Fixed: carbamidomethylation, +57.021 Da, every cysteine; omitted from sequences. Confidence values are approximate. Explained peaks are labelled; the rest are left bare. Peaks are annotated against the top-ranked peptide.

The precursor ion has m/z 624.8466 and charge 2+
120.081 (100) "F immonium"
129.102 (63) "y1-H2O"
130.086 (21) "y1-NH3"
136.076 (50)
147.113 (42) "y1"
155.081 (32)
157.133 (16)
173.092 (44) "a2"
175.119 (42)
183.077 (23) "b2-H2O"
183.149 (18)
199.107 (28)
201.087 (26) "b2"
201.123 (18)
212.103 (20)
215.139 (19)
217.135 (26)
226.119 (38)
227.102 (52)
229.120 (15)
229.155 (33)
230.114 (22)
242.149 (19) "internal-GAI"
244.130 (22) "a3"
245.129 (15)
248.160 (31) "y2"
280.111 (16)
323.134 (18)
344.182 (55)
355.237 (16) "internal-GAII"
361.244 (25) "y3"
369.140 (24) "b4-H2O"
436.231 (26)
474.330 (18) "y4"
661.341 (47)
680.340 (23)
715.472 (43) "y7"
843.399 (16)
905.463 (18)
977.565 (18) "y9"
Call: EAADFGAIIITK [high]
Mods: none
Calculated mass: 1247.6762 Da
Error: +2.0 ppm
Matched intensity: 45%
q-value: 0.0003
Stretches of unproven order: E1-A2, D4-F5, G6-I8

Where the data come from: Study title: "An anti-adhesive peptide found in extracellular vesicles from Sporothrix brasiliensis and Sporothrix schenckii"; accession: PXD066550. Source species: Sporothrix sp. Proteins were subjected to digestion with trypsin. The mass spectrometer used was Orbitrap Exploris 480, with HCD as the fragmentation method.